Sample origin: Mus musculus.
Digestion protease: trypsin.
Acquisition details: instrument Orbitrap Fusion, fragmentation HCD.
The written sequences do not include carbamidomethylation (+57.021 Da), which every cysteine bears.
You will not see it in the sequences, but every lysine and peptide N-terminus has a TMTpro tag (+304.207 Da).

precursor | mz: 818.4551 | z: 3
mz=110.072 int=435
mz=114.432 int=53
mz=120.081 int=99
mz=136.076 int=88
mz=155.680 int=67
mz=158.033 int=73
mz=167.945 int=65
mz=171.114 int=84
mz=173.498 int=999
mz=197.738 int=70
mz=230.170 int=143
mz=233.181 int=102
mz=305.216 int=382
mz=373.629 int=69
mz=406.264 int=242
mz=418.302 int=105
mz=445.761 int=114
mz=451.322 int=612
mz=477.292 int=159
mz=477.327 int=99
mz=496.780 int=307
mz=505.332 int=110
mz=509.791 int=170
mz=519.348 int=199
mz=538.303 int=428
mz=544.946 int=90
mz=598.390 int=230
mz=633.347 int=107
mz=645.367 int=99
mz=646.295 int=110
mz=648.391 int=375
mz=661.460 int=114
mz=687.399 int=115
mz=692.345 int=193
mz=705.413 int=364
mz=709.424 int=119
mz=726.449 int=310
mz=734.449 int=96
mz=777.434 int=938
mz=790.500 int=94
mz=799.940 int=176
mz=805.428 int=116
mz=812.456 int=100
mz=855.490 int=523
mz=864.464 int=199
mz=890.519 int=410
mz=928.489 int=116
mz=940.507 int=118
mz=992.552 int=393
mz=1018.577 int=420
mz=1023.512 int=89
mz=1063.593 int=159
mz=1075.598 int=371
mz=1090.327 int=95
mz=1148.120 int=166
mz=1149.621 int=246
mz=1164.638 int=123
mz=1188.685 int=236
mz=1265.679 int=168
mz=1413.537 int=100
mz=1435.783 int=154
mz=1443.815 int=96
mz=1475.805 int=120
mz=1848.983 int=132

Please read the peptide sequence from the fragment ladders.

The 3+ precursor at m/z 818.4551 corresponds to a neutral mass of 2452.343 Da.

y series (read from the C-terminus; start 19.018, water plus a proton):
y1 451.322: +432.304 = K(+304.21)
y2 598.390: +147.068 = F
y3 726.449: +128.059 = Q
y4 855.490: +129.041 = E
y5 992.552: +137.062 = H
y6 1063.593: +71.041 = A
y7 1164.638: +101.045 = T
y8 1265.679: +101.041 = T
y10 1435.783: +170.104 = possibly A + V, or G + L/I (order not shown)
What remains between the final y ion and the whole peptide (MH+)? 1017.57 = residues left unassigned

b ladder as read from the N-terminus, with a proton (1.007) as the base:
b1 406.264: +405.257 = T with the terminal +304.21
b2 519.348: +113.084 = L/I
b3 648.391: +129.043 = E
b4 777.434: +129.043 = E
b5 890.519: +113.085 = L/I
b6 1018.577: +128.058 = Q
b7 1075.598: +57.021 = G
b8 1188.685: +113.087 = L/I

TIEEIQGLTTAHEQFK matches; calculated mass 2452.346 Da. Telling L from I takes more than these masses.

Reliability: very high, 99%
Fragment assignments: y1+ +K (451.322), y2+ +F (598.390), y3+ +Q (726.449), y4+ +E (855.490), y5+ +H (992.552), y5++ (496.780), y6+ +A (1063.593), y7+ +T (1164.638), y8+ +T (1265.679), y8++ (633.347), y10+ +GL (1435.783), b1+ +T (406.264), b2+ +I (519.348), b3+ +E (648.391), b4+ +E (777.434), b5+ +I (890.519), b6+ +Q (1018.577), b7+ +G (1075.598), b8+ +L (1188.685), b12++ (799.940), b13++ +E (864.464), b14++ +Q (928.489), y3-NH3+ (709.424), b11-H2O+ (1443.815), parent-H2O+++ (812.456), int GL (171.114), imm(H) (110.072), imm(F) (120.081), cleaved tag (305.216)